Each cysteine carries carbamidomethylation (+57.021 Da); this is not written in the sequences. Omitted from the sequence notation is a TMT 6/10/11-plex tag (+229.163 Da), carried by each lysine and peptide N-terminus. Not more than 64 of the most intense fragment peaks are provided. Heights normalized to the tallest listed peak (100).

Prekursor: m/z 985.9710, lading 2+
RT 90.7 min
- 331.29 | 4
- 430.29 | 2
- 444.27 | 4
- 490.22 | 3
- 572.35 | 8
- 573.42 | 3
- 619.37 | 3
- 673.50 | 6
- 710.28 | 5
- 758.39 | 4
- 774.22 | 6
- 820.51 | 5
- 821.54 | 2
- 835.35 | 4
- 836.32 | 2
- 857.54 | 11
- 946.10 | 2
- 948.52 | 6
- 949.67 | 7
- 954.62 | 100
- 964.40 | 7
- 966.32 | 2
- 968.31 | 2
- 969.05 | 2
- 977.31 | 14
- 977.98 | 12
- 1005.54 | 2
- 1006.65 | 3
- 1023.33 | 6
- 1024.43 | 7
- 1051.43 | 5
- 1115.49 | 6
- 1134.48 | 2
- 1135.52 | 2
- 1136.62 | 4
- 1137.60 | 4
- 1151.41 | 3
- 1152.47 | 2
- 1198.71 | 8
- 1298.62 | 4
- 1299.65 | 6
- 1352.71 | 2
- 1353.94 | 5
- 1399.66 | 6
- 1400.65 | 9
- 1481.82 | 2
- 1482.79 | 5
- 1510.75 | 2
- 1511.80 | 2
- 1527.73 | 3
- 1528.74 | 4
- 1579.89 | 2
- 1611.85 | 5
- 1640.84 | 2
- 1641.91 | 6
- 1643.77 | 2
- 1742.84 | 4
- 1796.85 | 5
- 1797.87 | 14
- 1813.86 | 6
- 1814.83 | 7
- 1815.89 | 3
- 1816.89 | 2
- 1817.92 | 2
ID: TLQTFQGMSEEEADR
Probability correct: 0.99
Modifications: only the fixed ones | Mass error: +1.0 ppm | Explained intensity: 28% | Bonds covered: 11 of 14 | Protein: Syntaxin 1A (PAPYR_5039, A0ABQ8UKN6) | Residues: 158-172 | Observed mass: 1969.927 Da
Peak annotations:
| m/z | ion |
|---|---|
| 490.22 | y4 |
| 619.37 | y5 |
| 835.35 | y7 |
| 966.32 | y8 |
| 1023.33 | y9 |
| 1151.41 | y10 |
| 1298.62 | y11 |
| 1399.66 | y12 |
| 1527.73 | y13 |
| 1640.84 | y14 |
| 331.29 | b1 |
| 444.27 | b2 |
| 572.35 | b3 |
| 673.50 | b4 |
| 820.51 | b5 |
| 948.52 | b6 |
| 1005.54 | b7 |
| 1136.62 | b8 |
| 1352.71 | b10 |
| 1481.82 | b11 |
| 1796.85 | b14 |
| 1134.48 | y10-NH3 |
| 977.31 | precursor-H2O++ |
| 573.42 | b3 13C |
| 821.54 | b5 13C |
| 836.32 | y7 13C |
| 1152.47 | y10 13C |

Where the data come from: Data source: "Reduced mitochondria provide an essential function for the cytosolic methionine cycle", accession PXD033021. Taxon: Paratrimastix pyriformis. Sample conditions: material: cells; tmt channels: differential centrifugation subcellular fractions (LOPIT). Digest: trypsin. Data were collected with CID fragmentation on Orbitrap Fusion. Fragment masses are of low resolution, good to about 0.5 m/z.